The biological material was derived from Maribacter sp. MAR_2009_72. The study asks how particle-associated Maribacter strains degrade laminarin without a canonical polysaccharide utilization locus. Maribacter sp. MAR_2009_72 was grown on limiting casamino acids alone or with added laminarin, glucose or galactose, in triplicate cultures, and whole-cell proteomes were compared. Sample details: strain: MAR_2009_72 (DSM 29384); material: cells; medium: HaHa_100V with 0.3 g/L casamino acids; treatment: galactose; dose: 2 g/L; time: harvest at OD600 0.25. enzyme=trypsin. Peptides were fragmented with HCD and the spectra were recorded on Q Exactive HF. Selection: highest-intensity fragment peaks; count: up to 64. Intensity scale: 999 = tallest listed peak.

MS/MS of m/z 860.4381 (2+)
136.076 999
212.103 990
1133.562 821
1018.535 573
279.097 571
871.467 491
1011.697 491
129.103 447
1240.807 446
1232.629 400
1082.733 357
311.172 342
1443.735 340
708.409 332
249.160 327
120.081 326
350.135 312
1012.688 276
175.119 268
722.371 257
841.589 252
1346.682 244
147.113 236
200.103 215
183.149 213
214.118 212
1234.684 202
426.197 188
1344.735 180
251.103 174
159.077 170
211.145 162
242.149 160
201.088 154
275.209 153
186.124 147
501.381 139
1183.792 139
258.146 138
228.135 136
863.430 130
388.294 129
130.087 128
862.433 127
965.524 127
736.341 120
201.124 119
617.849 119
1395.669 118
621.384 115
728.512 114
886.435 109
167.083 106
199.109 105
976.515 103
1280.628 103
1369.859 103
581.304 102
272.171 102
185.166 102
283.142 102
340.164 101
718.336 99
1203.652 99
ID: LYPNVDFYSGIIYR (0.99)
Modifications: none | Monoisotopic mass: 1718.8668 Da | Error: -3.0 ppm | Intensity explained: 39% | Bonds covered: 9 of 13 | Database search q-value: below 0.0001 | Observed mass: 1718.862 Da
Ions assigned:
mz,ion
120.08,immonium F
136.08,immonium Y
175.12,y1
249.16,a2
258.15,internal-SGI
311.17,internal-PNV
426.20,internal-PNVD
621.38,y5
708.41,y6
722.37,y12^2+
871.47,y7
1018.54,y8
1133.56,y9
1232.63,y10
1346.68,y11
1443.74,y12